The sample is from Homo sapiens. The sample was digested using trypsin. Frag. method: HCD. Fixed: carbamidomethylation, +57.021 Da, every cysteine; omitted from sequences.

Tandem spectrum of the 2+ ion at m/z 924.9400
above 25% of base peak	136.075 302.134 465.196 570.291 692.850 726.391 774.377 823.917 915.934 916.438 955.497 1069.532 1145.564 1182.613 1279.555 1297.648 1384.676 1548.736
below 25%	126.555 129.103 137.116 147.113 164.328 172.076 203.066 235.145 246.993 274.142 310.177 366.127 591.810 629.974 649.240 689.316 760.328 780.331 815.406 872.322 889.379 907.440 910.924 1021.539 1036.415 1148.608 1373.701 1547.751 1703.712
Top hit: SDVYSDLNTQRPYYK - high
Modified residues: none | Elemental formula: C82H121N21O28 | Theoretical neutral mass: 1847.8690 Da | Explained intensity: 78% | Source protein: TYRO protein tyrosine kinase-binding protein (TYROBP, O43914) | Position in protein: 99-113 | Organism: Homo sapiens | Neutral mass: 1847.865 Da
Ion assignments: 916.438: p-NH3^2, 302.134: b3, 1384.676: y11, 1069.532: y8, 823.917: y13^2, 774.377: y12^2, 136.075: imm. Y, 570.291: y4, 915.934: p-H2O^2, 1297.648: y10, 1182.613: y9, 726.391: y5, 465.196: b4, 955.497: y7, 692.850: y11^2, 591.810: y9^2, 310.177: y2, 147.113: y1, 815.406: y13-NH3^2, 1547.751: y12, 780.331: b7, 649.240: b6-H2O, 366.127: internal YSD, 274.142: a3, 203.066: b2, 129.103: y1-H2O